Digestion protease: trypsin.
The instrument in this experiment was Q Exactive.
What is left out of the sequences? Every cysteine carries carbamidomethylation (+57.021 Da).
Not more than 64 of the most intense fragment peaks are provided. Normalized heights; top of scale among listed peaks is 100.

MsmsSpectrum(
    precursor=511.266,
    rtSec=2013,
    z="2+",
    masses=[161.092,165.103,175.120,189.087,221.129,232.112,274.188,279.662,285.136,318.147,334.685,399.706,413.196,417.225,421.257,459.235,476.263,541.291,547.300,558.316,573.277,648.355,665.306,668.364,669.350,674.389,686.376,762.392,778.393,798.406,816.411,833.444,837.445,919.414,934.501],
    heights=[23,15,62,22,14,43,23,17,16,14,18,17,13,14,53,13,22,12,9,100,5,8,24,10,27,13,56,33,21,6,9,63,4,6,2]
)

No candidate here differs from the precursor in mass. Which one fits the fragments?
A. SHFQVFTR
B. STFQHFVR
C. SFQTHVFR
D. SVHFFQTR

Final answer: B, STFQHFVR.

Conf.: very high
Peak assignments: [(175.120, "y1 +R"), (274.188, "y2 +V"), (421.257, "y3 +F"), (558.316, "y4 +H"), (279.662, "y4++"), (686.376, "y5 +Q"), (833.444, "y6 +F"), (417.225, "y6++"), (189.087, "b2 +ST"), (541.291, "y4-NH3"), (669.350, "y5-NH3"), (816.411, "y6-NH3"), (459.235, "y7-NH3++"), (318.147, "b3-H2O"), (161.092, "a2"), (285.136, "int(HF)"), (413.196, "int(FQH)")]